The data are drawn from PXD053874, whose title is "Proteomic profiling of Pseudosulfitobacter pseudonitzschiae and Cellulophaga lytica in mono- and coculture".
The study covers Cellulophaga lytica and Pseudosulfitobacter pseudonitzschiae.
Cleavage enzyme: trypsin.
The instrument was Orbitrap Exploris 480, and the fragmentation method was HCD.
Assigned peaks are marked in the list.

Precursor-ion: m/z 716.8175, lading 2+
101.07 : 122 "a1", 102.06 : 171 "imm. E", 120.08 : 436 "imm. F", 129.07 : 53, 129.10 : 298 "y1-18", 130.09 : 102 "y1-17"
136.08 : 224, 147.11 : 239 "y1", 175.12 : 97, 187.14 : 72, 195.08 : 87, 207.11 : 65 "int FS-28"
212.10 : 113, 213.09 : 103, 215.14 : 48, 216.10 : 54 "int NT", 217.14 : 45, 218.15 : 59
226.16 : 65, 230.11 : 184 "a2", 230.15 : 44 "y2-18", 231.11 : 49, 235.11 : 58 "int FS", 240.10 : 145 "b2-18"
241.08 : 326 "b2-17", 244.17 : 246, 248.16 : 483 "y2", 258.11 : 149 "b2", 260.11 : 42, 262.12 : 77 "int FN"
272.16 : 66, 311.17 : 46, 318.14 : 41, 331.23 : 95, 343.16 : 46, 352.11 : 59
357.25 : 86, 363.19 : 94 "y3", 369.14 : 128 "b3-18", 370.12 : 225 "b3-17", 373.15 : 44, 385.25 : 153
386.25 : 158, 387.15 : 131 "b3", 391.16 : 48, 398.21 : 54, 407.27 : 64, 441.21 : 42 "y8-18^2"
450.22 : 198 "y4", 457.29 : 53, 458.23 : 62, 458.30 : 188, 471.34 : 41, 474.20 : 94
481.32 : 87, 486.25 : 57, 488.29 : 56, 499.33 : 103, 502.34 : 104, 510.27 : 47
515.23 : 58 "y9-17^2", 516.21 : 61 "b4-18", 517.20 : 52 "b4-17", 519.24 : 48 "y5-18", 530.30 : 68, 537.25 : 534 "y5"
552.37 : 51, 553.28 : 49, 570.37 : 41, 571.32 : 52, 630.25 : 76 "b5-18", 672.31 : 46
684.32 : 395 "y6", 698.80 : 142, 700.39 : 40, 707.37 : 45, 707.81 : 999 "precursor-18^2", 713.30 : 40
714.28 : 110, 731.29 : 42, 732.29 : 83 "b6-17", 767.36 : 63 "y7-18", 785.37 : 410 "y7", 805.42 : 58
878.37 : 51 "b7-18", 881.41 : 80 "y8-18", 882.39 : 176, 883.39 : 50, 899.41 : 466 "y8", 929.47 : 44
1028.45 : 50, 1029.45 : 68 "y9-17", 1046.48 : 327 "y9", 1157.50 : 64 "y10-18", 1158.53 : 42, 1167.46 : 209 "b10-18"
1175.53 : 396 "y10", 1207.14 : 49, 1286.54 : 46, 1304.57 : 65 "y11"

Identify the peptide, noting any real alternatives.
QEEFNTFSSDTK
Estimated probability: 99%
Other candidates: none in contention

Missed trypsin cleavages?
Missed cleavages: none.

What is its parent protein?
Protein BatD (Celly_1141, F0RFM1, Cellulophaga lytica), residues 479 to 490.

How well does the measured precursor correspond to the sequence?
The calculated m/z equals 716.8150; accordingly, the error equals +3.5 ppm.